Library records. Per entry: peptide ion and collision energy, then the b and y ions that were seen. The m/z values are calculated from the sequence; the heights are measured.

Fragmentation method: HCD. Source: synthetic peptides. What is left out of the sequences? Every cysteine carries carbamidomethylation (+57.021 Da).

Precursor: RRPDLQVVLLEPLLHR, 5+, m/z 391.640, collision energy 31
175.119 13 y1
263.148 25 b4++
312.178 10 y2
318.203 20 y5++
319.690 10 b5++
382.724 1 y6++
383.720 100 b6++
425.262 14 y3
433.254 47 b7++
439.266 2 y7++
482.788 16 b8++
495.808 1 y8++
538.346 8 y4
539.330 6 b9++
635.399 47 y5
638.373 2 b5
764.441 13 y6
765.462 5 b13++
766.432 4 b6
865.500 1 b7
877.525 5 y7

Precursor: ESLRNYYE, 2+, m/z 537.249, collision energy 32
148.060 67 y1
217.082 7 b2
311.124 38 y2
486.267 9 b4
600.310 30 b5
744.331 13 y5
763.373 100 b6
857.415 20 y6
926.437 38 b7
944.447 13 y7

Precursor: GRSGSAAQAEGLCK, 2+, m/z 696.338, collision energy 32
147.113 23 y1
214.130 4 b2
294.148 3 b7++
307.143 100 y2
358.183 5 b4
393.696 9 b9++
420.228 12 y3
458.218 3 b10++
477.249 54 y4
486.728 21 b11++
516.253 8 b6
543.270 3 b12++
587.290 17 b7
606.292 16 y5
677.329 21 y6
715.348 32 b8
786.385 27 b9
805.387 8 y7
876.424 10 y8
915.428 57 b10
947.461 4 y9
972.449 65 b11
1085.533 84 b12
1091.515 4 y11
1178.547 11 y12
1245.564 23 b13